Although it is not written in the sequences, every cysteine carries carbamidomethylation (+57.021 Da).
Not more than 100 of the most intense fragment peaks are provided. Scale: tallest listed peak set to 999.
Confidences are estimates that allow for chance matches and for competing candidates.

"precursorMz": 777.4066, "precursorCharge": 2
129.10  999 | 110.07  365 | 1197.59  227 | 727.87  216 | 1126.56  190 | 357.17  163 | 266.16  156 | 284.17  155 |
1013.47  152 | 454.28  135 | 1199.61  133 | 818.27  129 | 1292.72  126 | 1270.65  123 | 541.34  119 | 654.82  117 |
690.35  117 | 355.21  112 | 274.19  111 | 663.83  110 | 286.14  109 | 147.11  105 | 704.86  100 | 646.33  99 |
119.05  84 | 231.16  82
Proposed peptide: VKEALGSHYDVAHK [very high, 99%]
Theoretical neutral mass: 1552.7998 Da
Precursor error: -0.7 ppm
Backbone bonds with an ion: 9 of 13
Residues whose order the peaks leave open: G6-D10
Peaks accounted for: 147.11 [y1], 284.17 [y2], 355.21 [y3], 454.28 [y4], 1013.47 [y9], 1126.56 [y10], 1197.59 [y11], 663.83 [y12++], 727.87 [y13++], 541.34 [b5], 1199.61 [b11], 1270.65 [b12], 129.10 [y1-H2O], 266.16 [y2-H2O], 654.82 [y12-H2O++], 286.14 [internal DVA], 110.07 [immonium H]

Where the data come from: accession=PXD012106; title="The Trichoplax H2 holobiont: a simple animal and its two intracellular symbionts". The sample originates from Trichoplax sp. H2. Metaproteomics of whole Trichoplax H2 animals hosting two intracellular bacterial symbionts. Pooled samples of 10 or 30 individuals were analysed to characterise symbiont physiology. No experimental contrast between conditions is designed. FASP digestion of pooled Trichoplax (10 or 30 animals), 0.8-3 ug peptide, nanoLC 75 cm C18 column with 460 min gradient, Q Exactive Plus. Experimental condition: material: whole animals. Digestion: trypsin. The peptide ions were fragmented by HCD.